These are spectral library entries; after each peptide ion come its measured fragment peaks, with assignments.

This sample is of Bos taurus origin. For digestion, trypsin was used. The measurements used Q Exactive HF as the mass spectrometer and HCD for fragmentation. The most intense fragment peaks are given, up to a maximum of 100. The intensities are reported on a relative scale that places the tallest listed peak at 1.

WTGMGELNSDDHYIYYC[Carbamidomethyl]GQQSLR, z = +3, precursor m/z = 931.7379
144.07 [0.070]
144.08 [0.073]
159.09 [1.000] (Imm-W)
167.03 [0.073]
168.07 [0.101]
170.06 [0.080]
170.10 [0.179]
175.12 [0.181] (y1)
186.07 [0.127]
187.09 [0.070]
197.05 [0.055]
197.11 [0.057]
204.07 [0.063]
204.09 [0.597]
215.12 [0.162]
216.11 [0.144]
216.16 [0.278]
216.19 [0.402]
242.13 [0.197]
260.14 [0.332] (a2)
270.12 [0.074] (b2-H2O)
271.11 [0.222]
274.09 [0.189]
288.13 [0.285] (b2)
299.14 [0.063]
304.13 [0.237]
327.15 [0.278] (b3-H2O)
345.16 [0.204] (b3)
375.23 [0.113] (y3)
400.20 [0.141]
401.00 [0.064]
459.17 [0.074]
476.19 [0.066] (b4)
597.43 [0.069]
688.37 [0.186] (y6)
746.13 [0.061]
794.87 [0.081]
848.40 [0.410] (y7)
1011.47 [0.388] (y8)
1066.98 [0.143]
1067.46 [0.073]
1159.51 [0.105] (y19++)
1160.01 [0.199] (y19++ iso1)
1174.53 [0.527] (y9)
1254.04 [0.174]
1255.01 [0.084]
1287.61 [0.262] (y10)
1289.60 [0.081]
1304.56 [0.102]
1305.04 [0.094]
1333.56 [0.066]
1450.66 [0.202] (y11)
P(correct): 99%